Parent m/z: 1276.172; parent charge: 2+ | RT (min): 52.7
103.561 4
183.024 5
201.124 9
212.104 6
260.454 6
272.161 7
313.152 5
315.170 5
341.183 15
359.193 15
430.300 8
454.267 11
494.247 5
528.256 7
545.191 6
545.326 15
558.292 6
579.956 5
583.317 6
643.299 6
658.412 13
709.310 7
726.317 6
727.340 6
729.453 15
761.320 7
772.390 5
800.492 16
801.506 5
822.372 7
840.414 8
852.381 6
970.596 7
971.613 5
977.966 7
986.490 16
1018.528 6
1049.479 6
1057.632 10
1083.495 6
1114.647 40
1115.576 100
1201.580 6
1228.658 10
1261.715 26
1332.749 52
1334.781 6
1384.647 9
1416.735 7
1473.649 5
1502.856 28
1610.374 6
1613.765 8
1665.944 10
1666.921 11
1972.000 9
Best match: SLASIENGNYGIAFGSGIAAIDAVIK [high, 99%]
Molecular formula: C114H183N29O37; Calculated mass: 2550.3330 Da; Share of listed intensity explained: 49%; Cleavages seen: 16 of 25; From protein: Cystathionine gamma-lyase (Celly_1065, F0RET9)
Peak identities:
- 430.300: y4
- 545.326: y5 +D
- 658.412: y6 +I
- 729.453: y7 +A
- 800.492: y8 +A
- 970.596: y10 +GI
- 1057.632: y11 +S
- 1114.647: y12 +G
- 1261.715: y13 +F
- 1332.749: y14 +A
- 1502.856: y16 +GI
- 1665.944: y17 +Y
- 201.124: b2 +SL
- 272.161: b3 +A
- 359.193: b4 +S
- 772.390: b8
- 1049.479: b10 +NY
- 341.183: b4-H2O
- 454.267: b5-H2O
- 583.317: b6-H2O
- 1201.580: b12-H2O

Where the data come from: Species in the dataset: Cellulophaga lytica and Pseudosulfitobacter pseudonitzschiae. Recorded for this sample: material: cells from agar colonies; medium: RMAR agar (1.2% agar). Proteins were subjected to digestion with trypsin. Instrument and fragmentation method: Orbitrap Exploris 480, HCD.